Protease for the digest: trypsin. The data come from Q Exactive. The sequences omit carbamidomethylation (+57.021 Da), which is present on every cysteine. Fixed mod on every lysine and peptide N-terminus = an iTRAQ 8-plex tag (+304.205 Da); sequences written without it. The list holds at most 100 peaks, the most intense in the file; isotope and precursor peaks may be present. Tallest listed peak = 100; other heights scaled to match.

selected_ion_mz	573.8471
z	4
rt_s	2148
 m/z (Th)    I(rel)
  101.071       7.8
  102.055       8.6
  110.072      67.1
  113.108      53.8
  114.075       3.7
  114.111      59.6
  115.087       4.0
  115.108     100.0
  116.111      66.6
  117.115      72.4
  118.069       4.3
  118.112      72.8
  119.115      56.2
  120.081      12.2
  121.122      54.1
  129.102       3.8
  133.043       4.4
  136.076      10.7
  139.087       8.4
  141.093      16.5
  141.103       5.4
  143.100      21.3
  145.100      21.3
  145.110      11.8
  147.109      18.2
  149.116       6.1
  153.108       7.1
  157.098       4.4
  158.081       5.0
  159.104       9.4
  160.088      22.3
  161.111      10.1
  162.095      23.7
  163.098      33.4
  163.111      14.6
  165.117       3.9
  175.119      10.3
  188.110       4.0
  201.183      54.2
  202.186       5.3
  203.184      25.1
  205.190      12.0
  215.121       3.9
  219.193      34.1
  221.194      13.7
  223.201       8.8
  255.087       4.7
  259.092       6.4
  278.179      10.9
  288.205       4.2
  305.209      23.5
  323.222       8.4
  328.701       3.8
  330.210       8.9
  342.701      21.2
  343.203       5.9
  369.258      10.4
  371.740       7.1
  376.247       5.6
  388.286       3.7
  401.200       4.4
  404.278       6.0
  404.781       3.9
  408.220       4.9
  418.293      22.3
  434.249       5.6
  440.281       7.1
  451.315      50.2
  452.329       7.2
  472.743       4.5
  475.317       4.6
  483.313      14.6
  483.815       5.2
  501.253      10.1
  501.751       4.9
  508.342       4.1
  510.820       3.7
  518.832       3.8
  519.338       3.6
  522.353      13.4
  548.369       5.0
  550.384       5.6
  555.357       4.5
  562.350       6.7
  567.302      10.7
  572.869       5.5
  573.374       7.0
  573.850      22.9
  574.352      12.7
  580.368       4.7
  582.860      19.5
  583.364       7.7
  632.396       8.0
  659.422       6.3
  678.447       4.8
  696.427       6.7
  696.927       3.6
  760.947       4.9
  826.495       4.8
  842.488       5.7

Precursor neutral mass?
2291.359 Da [(m/z − 1.00728) × 4].

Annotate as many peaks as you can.
* 451.315 = y1 +K
* 522.353 = y2 +A
* 330.210 = y3 2+ +H
* 369.258 = b1 2+ +K
* 483.313 = b3 2+ +LD
* 518.832 = b4 2+ +A
* 582.860 = b5 2+ +Q
* 632.396 = b6 2+ +V
* 696.427 = b7 2+ +Q
* 760.947 = b8 2+ +E
* 573.850 = precursor 4+
* 101.071 = immonium Q
* 102.055 = immonium E
* 110.072 = immonium H
* 305.209 = intact tag
* 113.108 = reporter ion
* 114.111 = reporter ion
* 115.108 = reporter ion
* 116.111 = reporter ion
* 117.115 = reporter ion
* 118.112 = reporter ion
* 119.115 = reporter ion
* 121.122 = reporter ion
* 483.815 = b3 2+ isotope
* 519.338 = b4 2+ isotope
* 583.364 = b5 2+ isotope
* 696.927 = b7 2+ isotope

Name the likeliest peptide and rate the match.
1. KLDAQVQELHAK (confidence 0.99)

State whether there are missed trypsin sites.
The missed-cleavage count is 1, with no cut after K1.

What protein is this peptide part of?
Myosin-10 (MYH10, P35580), residues 1256 to 1267.

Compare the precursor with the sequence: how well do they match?
Calculation gives m/z 573.8505, hence an error of -5.9 ppm.

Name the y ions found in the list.
y1, y2 and y3.